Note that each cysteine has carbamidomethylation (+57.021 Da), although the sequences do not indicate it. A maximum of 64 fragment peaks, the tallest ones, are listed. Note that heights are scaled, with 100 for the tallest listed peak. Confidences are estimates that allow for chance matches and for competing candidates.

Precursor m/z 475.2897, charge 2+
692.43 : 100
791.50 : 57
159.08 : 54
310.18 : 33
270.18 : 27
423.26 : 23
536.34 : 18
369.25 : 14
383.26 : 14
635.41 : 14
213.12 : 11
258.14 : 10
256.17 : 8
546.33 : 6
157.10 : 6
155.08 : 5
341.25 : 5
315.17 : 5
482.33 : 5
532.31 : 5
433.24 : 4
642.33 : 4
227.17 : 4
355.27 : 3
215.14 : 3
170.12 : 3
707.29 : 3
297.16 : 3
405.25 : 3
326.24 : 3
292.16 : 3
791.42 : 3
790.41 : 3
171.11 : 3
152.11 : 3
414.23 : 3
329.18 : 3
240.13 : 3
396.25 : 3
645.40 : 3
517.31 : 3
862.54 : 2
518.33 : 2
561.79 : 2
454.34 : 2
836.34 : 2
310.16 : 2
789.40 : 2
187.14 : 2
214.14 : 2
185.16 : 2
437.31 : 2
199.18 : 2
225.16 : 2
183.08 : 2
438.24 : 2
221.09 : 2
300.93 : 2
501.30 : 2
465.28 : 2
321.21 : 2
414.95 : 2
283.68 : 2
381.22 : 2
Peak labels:
- y6, 692.43
- y7, 791.50
- b2, 159.08
- y2, 310.18
- int. GVI, 270.18
- y3, 423.26
- y4, 536.34
- int. VGVI, 369.25
- int. GVII, 383.26
- y5, 635.41
- b3, 258.14
- int. VGV, 256.17
- int. VG, 157.10
- b4, 315.17
- int. II, 227.17
- b4-H2O, 297.16
- y3-H2O, 405.25
- int. VII, 326.24
- y2-H2O, 292.16
- int. AV, 171.11
- b5, 414.23
- b3-H2O, 240.13
- y7^2+, 396.25
- y8, 862.54
- y4-H2O, 518.33
- int. II-CO, 199.18
Likeliest peptide: SAVGVIIYK (confidence 0.99)
Theoretical neutral mass: 948.5644 Da; Share of listed intensity explained: 78%; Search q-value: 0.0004; Precursor neutral mass: 948.565 Da; Stretches of unproven order: Y8-K9

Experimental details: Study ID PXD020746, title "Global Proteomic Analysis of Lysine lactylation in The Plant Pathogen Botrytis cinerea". The digesting enzyme was trypsin. Acquisition details: instrument Q Exactive HF, fragmentation HCD.